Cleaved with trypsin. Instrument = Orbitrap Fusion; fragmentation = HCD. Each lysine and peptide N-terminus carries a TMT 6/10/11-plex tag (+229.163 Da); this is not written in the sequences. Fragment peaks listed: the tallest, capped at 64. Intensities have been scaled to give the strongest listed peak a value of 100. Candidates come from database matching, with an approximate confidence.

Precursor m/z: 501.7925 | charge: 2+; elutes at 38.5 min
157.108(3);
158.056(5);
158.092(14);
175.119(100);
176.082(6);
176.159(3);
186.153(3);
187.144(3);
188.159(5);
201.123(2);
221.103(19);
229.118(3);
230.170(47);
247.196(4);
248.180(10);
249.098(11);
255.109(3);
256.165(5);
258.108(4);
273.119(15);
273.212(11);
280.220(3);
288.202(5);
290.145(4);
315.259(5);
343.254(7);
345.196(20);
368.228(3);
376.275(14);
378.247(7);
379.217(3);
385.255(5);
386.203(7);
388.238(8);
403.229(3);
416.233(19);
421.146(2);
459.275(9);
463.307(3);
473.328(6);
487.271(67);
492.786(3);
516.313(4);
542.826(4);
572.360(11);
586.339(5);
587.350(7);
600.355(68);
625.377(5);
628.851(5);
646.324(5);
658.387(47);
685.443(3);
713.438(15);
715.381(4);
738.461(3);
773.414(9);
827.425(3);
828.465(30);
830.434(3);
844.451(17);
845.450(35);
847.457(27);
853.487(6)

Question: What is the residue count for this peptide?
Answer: It has 7 residues.

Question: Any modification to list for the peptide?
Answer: No modifications to list.

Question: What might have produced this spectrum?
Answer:
* DAALLDR [0.99]

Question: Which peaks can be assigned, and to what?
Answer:
175.12 → y1 +R
290.15 → y2 +D
403.23 → y3 +L
516.31 → y4 +L
587.35 → y5 +A
658.39 → y6 +A
345.20 → b1 +D
416.23 → b2 +A
487.27 → b3 +A
600.36 → b4 +L
713.44 → b5 +L
828.47 → b6 +D
157.11 → y1-H2O
158.09 → y1-NH3
273.12 → y2-NH3
386.20 → y3-NH3
388.24 → a2
459.28 → a3
572.36 → a4
685.44 → a5
492.79 → precursor-H2O²⁺
201.12 → internal LD-CO
229.12 → internal LD
256.17 → internal AAL
230.17 → intact tag

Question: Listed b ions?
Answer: b1, b2, b3, b4, b5 and b6.

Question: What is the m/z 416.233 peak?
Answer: Assignment for m/z 416.233: b2, i.e. the first 2 residues (DA), charge 1+.

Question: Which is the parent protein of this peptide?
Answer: Signal recognition particle receptor subunit alpha homolog (SrpRalpha, Q9U5L1), residues 230 to 236.